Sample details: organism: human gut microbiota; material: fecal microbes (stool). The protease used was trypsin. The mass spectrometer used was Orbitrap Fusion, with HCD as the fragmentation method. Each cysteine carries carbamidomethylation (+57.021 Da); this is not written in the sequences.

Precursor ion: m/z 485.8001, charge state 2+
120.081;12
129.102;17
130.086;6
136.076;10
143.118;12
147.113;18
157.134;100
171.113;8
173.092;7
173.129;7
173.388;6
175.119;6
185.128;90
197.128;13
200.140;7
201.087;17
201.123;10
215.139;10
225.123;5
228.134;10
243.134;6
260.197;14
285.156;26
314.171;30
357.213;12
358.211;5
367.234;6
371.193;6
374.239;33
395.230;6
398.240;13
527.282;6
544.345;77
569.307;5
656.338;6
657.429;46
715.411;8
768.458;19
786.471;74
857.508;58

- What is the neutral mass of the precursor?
  That works out to 969.586 Da: (m/z − 1.00728) × 2.

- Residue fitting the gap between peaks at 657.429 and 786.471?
  A difference of 129.042 is observed; it matches glutamate (E), residue mass 129.043.

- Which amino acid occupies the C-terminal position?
  K, lysine.

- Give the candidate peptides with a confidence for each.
  LAELGINLK
Conf.: 0.99

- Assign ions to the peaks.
  y_1 +K at 147.11, y_2 +L at 260.20, y_3 +N at 374.24, y_5 +GI at 544.35, y_6 +L at 657.43, y_7 +E at 786.47, y_8 +A at 857.51, b_2 +LA at 185.13, b_3 +E at 314.17, y_1-18 at 129.10, y_1-17 at 130.09, y_3-17 at 357.21, y_7-18 at 768.46, a_2 at 157.13, int. LG-28 at 143.12, int. LG at 171.11, int. AE-28 at 173.09, int. IN-28 at 200.14, int. AE at 201.09, int. EL-28 at 215.14, int. EL-18 at 225.12, int. IN at 228.13, int. EL at 243.13, int. GIN at 285.16, int. AELG at 371.19, int. LGIN at 398.24

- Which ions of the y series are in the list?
  y1, y2, y3, y5, y6, y7 and y8.

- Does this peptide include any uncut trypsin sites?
  There are none.

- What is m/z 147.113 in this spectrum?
  m/z 147.113 corresponds to y_1, i.e. the last residue (K), charge 1+.